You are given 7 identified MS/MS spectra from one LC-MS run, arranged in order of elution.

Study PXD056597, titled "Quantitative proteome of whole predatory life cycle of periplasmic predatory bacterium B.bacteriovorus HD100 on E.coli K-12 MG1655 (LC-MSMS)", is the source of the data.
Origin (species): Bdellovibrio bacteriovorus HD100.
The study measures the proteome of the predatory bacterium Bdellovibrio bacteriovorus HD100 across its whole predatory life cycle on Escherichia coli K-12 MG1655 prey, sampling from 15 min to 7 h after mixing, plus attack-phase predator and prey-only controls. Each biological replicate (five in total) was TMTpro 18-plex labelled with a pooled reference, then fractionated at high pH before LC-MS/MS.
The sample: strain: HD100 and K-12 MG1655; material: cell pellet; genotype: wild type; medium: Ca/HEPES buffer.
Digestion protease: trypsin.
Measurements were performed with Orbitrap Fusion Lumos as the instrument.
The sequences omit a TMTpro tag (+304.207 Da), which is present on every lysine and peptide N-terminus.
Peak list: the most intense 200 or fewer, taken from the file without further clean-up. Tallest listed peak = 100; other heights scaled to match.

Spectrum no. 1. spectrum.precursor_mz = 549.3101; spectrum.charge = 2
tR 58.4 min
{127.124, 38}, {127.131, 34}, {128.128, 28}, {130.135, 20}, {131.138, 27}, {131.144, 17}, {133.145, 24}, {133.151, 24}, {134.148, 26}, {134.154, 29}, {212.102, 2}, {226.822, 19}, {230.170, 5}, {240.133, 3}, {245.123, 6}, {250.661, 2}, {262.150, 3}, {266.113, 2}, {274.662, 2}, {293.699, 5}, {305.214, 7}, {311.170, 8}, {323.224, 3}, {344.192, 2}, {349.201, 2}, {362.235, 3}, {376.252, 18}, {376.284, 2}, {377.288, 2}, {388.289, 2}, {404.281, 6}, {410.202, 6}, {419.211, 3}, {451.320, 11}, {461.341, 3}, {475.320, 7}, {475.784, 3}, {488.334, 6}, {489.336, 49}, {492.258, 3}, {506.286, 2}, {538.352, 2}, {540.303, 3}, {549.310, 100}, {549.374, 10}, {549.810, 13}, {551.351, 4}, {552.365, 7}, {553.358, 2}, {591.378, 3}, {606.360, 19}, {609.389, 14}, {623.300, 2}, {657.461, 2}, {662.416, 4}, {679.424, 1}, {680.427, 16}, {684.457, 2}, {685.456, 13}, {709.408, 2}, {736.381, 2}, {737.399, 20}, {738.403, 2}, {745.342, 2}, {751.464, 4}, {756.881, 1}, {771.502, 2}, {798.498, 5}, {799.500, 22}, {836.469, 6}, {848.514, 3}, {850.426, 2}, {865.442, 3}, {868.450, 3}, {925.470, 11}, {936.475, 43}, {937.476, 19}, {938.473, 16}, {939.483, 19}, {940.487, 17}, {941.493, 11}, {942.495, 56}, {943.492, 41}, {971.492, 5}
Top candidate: GLMMVSR (90%)
Annotated peaks:
262.150  y(2)
492.258  y(4)
623.300  y(5)
736.381  y(6)
362.235  b(1)
475.320  b(2)
606.360  b(3)
737.399  b(4)
836.469  b(5)
245.123  y(2)-NH3
344.192  y(3)-NH3
709.408  a(4)
540.303  precursor-H2O++
549.310  precursor++
305.214  whole tag
127.124  tag reporter
127.131  tag reporter
128.128  tag reporter
130.135  tag reporter
131.138  tag reporter
131.144  tag reporter
133.145  tag reporter
133.151  tag reporter
134.148  tag reporter
134.154  tag reporter
549.810  precursor++ iso1
738.403  b(4) iso1
Likely also present: AIPVNPAAGTK, charge 3, m/z 549.67; its peaks: y(1) 451.320, b(2) 489.336, y(2) 552.365, y(3) 609.389, y(4) 680.427, b(4) 685.456, y(5) 751.464, b(5) 799.500, y(6) 848.514

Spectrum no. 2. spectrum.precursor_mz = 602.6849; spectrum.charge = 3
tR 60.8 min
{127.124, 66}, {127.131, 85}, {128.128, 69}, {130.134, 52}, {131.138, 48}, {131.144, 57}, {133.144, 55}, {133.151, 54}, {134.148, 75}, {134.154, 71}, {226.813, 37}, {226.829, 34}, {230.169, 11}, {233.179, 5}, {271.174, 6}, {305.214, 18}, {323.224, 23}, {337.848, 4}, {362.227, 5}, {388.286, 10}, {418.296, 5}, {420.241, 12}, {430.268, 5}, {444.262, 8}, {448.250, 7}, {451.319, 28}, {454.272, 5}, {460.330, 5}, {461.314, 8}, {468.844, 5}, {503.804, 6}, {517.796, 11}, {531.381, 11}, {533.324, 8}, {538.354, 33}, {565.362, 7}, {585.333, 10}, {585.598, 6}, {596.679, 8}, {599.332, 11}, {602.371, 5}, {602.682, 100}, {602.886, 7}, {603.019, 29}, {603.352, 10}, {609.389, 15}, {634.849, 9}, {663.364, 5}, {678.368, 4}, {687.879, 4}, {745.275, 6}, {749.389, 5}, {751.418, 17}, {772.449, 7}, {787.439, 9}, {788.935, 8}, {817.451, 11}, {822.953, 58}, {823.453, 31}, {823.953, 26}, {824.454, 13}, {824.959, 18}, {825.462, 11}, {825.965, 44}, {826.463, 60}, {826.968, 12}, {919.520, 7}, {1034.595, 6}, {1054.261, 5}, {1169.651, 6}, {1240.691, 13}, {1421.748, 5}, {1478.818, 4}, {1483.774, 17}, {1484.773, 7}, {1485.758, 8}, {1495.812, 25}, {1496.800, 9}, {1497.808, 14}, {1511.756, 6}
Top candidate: RPLSEFYASK (99%)
Annotated peaks:
451.319  y(1)
538.354  y(2)
609.389  y(3)
772.449  y(4)
919.520  y(5)
461.314  b(1)
444.262  b(5)++
1034.595  b(6)
517.796  b(6)++
599.332  b(7)++
634.849  b(8)++
678.368  b(9)++
271.174  b(2)-NH3++
596.679  precursor-H2O+++
602.682  precursor+++
305.214  whole tag
127.124  tag reporter
127.131  tag reporter
128.128  tag reporter
130.134  tag reporter
131.138  tag reporter
131.144  tag reporter
133.144  tag reporter
133.151  tag reporter
134.148  tag reporter
134.154  tag reporter
603.019  precursor+++ iso1
603.352  precursor+++ iso2

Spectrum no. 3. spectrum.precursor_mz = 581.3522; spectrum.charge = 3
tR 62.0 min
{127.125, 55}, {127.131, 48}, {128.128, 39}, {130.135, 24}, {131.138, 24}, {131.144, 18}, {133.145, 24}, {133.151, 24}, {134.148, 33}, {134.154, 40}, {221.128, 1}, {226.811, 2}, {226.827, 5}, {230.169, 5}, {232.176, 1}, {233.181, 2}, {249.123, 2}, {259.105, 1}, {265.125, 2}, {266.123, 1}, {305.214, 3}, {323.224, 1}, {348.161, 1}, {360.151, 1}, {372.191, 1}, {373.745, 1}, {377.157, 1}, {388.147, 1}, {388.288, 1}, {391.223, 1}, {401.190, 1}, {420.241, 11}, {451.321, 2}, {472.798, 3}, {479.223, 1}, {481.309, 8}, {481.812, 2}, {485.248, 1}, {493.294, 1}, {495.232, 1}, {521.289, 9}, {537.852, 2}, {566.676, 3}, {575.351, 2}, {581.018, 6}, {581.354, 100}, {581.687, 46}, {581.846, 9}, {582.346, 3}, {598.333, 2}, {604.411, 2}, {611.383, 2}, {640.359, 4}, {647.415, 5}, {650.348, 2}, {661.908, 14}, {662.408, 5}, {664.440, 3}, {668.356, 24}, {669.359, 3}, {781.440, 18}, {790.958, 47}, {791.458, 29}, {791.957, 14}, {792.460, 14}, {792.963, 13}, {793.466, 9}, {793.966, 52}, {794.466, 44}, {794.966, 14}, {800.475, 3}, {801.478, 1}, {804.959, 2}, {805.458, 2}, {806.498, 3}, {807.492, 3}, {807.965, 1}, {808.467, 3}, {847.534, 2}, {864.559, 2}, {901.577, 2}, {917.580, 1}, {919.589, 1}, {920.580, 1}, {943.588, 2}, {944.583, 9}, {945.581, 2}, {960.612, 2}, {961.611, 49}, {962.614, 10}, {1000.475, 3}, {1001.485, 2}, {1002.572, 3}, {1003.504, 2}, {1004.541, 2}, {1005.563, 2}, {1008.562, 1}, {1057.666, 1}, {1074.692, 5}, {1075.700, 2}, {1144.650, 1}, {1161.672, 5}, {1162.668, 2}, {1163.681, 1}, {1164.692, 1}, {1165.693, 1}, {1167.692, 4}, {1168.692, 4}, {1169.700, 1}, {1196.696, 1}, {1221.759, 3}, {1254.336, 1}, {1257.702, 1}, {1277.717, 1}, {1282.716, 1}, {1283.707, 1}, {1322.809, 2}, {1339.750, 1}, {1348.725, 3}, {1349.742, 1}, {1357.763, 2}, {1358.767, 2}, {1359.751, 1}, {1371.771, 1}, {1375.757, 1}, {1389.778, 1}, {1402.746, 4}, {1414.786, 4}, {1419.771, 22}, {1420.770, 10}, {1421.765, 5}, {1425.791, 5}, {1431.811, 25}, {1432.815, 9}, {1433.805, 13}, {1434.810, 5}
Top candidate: DTFIPTVGKR (99%)
Annotated peaks:
664.440  y(3)
864.559  y(5)
961.611  y(6)
481.309  y(6)++
1074.692  y(7)
537.852  y(7)++
1221.759  y(8)
611.383  y(8)++
1322.809  y(9)
661.908  y(9)++
420.241  b(1)
521.289  b(2)
668.356  b(3)
781.440  b(4)
647.415  y(3)-NH3
373.745  y(4)-NH3++
847.534  y(5)-NH3
944.583  y(6)-NH3
472.798  y(6)-NH3++
1057.666  y(7)-NH3
650.348  b(3)-H2O
493.294  a(2)
640.359  a(3)
575.351  precursor-H2O+++
581.354  precursor+++
305.214  whole tag
127.125  tag reporter
127.131  tag reporter
128.128  tag reporter
130.135  tag reporter
131.138  tag reporter
131.144  tag reporter
133.145  tag reporter
133.151  tag reporter
134.148  tag reporter
134.154  tag reporter
481.812  y(6)++ iso1
581.687  precursor+++ iso1
662.408  y(9)++ iso1
669.359  b(3) iso1
945.581  y(6)-NH3 iso1
962.614  y(6) iso1
1075.700  y(7) iso1

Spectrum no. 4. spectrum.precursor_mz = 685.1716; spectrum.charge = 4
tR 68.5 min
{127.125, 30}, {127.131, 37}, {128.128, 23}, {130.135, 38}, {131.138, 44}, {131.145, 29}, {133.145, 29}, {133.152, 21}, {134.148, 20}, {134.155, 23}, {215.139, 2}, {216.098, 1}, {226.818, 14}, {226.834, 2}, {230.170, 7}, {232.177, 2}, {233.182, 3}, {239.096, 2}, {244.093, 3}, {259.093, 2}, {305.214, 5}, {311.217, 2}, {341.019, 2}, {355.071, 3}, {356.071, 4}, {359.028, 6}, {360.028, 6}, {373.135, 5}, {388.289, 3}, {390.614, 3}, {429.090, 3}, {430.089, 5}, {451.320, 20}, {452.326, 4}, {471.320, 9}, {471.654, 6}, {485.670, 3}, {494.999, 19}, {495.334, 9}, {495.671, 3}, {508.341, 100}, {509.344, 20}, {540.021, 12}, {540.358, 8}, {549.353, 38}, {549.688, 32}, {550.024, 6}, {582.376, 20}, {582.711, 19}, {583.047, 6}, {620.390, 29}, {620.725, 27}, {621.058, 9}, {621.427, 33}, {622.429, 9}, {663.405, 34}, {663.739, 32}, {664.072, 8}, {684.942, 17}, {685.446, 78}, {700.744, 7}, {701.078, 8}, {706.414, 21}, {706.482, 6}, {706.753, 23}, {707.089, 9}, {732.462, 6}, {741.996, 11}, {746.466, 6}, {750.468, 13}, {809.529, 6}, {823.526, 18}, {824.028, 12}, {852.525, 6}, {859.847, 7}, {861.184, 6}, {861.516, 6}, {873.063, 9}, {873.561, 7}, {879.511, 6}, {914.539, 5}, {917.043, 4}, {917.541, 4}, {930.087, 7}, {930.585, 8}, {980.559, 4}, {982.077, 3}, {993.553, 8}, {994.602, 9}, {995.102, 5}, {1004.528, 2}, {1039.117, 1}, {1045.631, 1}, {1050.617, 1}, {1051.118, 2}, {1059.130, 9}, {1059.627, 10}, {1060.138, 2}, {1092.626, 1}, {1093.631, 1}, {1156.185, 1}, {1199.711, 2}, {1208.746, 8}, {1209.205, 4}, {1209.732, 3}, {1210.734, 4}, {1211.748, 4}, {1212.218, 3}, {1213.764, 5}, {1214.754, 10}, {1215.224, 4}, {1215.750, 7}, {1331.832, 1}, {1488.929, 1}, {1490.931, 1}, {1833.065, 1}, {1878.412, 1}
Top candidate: KKIEAYVNEEIGK (99%)
Annotated peaks:
451.320  y(1)
508.341  y(2)
621.427  y(3)
311.217  y(3)++
750.468  y(4)
879.511  y(5)
993.553  y(6)
1092.626  y(7)
390.614  b(2)+++
706.482  b(4)++
471.320  b(4)+++
741.996  b(5)++
494.999  b(5)+++
823.526  b(6)++
549.353  b(6)+++
873.063  b(7)++
582.376  b(7)+++
930.087  b(8)++
620.390  b(8)+++
994.602  b(9)++
663.405  b(9)+++
1059.130  b(10)++
706.414  b(10)+++
732.462  y(4)-H2O
1050.617  b(10)-NH3++
216.098  int(NE-CO)
244.093  int(NE)
259.093  int(EE)
373.135  int(NEE)
305.214  whole tag
127.125  tag reporter
127.131  tag reporter
128.128  tag reporter
130.135  tag reporter
131.138  tag reporter
131.145  tag reporter
133.145  tag reporter
133.152  tag reporter
134.148  tag reporter
134.155  tag reporter
452.326  y(1) iso1
471.654  b(4)+++ iso1
495.334  b(5)+++ iso1
495.671  b(5)+++ iso2
509.344  y(2) iso1
549.688  b(6)+++ iso1
550.024  b(6)+++ iso2
582.711  b(7)+++ iso1
583.047  b(7)+++ iso2
620.725  b(8)+++ iso1
621.058  b(8)+++ iso2
622.429  y(3) iso1
663.739  b(9)+++ iso1
664.072  b(9)+++ iso2
706.753  b(10)+++ iso1
707.089  b(10)+++ iso2
824.028  b(6)++ iso1
873.561  b(7)++ iso1
930.585  b(8)++ iso1
995.102  b(9)++ iso1
1051.118  b(10)-NH3++ iso1
1059.627  b(10)++ iso1
1093.631  y(7) iso1

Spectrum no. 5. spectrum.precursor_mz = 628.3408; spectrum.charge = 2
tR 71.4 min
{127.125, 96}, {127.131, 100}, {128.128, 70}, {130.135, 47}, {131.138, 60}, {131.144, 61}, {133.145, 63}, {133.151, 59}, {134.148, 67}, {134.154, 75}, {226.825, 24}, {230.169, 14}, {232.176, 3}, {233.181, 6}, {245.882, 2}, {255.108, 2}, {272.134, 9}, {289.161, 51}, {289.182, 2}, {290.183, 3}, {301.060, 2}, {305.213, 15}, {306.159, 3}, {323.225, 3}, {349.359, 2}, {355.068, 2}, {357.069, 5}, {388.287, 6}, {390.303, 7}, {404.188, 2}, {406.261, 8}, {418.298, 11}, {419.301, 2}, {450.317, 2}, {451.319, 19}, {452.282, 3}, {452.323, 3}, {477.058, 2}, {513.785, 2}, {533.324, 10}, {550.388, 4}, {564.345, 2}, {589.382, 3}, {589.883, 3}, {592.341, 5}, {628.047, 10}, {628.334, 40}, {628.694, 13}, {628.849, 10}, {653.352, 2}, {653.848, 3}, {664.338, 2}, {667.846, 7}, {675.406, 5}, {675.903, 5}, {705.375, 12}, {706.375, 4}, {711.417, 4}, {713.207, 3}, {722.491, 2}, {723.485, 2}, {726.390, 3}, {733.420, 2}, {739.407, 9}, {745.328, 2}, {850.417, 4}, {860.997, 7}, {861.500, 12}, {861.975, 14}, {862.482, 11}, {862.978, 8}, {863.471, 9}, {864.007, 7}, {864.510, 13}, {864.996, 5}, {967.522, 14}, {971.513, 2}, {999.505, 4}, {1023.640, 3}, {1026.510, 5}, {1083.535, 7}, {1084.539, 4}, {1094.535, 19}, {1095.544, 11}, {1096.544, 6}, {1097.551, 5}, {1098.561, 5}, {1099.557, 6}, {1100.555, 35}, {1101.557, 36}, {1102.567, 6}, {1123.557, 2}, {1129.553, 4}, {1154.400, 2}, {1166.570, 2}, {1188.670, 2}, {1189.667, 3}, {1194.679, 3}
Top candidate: TWFLDNR (95%)
Annotated peaks:
289.161  y(2)
404.188  y(3)
664.338  y(5)
850.417  y(6)
406.261  b(1)
592.341  b(2)
739.407  b(3)
967.522  b(5)
272.134  y(2)-NH3
564.345  a(2)
711.417  a(3)
305.213  whole tag
127.125  tag reporter
127.131  tag reporter
128.128  tag reporter
130.135  tag reporter
131.138  tag reporter
131.144  tag reporter
133.145  tag reporter
133.151  tag reporter
134.148  tag reporter
134.154  tag reporter

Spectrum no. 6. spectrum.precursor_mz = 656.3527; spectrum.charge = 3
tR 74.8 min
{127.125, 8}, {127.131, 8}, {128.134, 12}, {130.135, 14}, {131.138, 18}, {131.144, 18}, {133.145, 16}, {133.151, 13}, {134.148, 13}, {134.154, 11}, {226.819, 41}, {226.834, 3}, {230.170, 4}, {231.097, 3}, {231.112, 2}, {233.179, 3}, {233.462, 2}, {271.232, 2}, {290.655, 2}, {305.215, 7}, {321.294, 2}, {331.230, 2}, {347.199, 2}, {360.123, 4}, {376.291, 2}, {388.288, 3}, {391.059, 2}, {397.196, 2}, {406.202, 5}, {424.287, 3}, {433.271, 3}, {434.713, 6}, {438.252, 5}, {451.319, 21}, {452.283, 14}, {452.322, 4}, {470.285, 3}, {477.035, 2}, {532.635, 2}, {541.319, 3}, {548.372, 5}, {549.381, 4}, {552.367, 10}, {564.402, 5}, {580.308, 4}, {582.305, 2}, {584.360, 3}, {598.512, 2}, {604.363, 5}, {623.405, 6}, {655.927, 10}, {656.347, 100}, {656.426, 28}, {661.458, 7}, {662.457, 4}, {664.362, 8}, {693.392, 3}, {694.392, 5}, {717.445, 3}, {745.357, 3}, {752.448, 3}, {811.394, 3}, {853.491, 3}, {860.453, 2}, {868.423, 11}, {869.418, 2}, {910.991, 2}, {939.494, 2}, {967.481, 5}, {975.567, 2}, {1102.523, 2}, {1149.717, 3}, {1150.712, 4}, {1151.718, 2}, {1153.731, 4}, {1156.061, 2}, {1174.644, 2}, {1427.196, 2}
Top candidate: FPDM[+15.9949]GVFTEATK (99%)
Annotated peaks:
451.319  y(1)
552.367  y(2)
623.405  y(3)
752.448  y(4)
853.491  y(5)
452.283  b(1)
664.362  b(3)
811.394  b(4)
868.423  b(5)
967.481  b(6)
541.319  y(7)-H2O++
424.287  a(1)
939.494  a(6)
360.123  int(PDM[+15.9949])
305.215  whole tag
127.125  tag reporter
127.131  tag reporter
128.134  tag reporter
130.135  tag reporter
131.138  tag reporter
131.144  tag reporter
133.145  tag reporter
133.151  tag reporter
134.148  tag reporter
134.154  tag reporter
452.322  y(1) iso1
869.418  b(5) iso1

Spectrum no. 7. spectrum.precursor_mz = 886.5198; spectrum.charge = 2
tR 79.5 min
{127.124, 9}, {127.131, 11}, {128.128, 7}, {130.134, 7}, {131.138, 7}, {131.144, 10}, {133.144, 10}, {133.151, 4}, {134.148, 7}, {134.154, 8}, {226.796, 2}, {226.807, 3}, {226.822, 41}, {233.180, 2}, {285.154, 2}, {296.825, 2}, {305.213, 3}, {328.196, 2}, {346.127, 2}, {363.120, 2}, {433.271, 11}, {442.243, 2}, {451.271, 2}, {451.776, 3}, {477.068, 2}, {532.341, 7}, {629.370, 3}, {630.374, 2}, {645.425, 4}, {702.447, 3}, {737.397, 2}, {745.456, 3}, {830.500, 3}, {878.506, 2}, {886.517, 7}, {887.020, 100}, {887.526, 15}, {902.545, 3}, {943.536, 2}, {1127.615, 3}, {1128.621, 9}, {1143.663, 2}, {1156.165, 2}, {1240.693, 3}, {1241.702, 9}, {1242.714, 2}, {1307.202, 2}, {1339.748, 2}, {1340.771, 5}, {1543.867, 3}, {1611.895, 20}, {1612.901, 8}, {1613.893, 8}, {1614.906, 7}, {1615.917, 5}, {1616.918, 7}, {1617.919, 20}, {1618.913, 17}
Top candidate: QVLGQAIEAVNLGR (90%)
Annotated peaks:
629.370  y(6)
1127.615  y(11)
1240.693  y(12)
1339.748  y(13)
433.271  b(1)
532.341  b(2)
645.425  b(3)
702.447  b(4)
830.500  b(5)
1143.663  b(8)
328.196  y(3)-NH3
442.243  y(4)-NH3
886.517  precursor++
285.154  int(AVN)
305.213  whole tag
127.124  tag reporter
127.131  tag reporter
128.128  tag reporter
130.134  tag reporter
131.138  tag reporter
131.144  tag reporter
133.144  tag reporter
133.151  tag reporter
134.148  tag reporter
134.154  tag reporter
630.374  y(6) iso1